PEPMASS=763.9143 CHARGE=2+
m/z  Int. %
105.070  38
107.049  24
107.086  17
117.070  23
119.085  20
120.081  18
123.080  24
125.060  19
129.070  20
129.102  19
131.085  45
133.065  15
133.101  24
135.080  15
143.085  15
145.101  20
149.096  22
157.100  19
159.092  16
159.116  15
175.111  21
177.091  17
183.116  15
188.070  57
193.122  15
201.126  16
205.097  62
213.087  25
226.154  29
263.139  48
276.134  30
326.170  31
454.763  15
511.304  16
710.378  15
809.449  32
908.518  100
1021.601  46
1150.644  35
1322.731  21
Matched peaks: 205.10 is y1 +W, 276.13 is y2 +A, 710.38 is b6, 809.45 is b7 +V, 908.52 is b8 +V, 454.76 is b8 2+, 1021.60 is b9 +L, 511.30 is b9 2+, 1150.64 is b10 +E, 1322.73 is b12 +TA, 159.09 is W immonium
Possible peptides:
1. DLLRPDVVLETAW, almost certain
Modifications: none; Molecular formula: C70H111N17O21; Bond coverage: 7 of 12; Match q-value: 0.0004; Protein: Clathrin heavy chain 1 (CLTC, Q00610); Location: 1575-1587; Protein's organism: Homo sapiens; Neutral mass: 1525.814 Da; Order taken from the database: D1-D6

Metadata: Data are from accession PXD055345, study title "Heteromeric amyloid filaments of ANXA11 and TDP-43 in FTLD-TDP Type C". Sample: Homo sapiens. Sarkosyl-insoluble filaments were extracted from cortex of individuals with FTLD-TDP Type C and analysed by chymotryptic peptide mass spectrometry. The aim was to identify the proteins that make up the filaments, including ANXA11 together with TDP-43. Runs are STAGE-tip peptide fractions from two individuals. The sample: material: prefrontal cortex, sarkosyl-insoluble filament extract; clinical group: FTLD-TDP type C; extract: sarkosyl-insoluble, chymotrypsin digest; fraction: 5. The protease used was chymotrypsin. The peptide ions were fragmented by HCD; the mass spectrometer was Q Exactive Plus.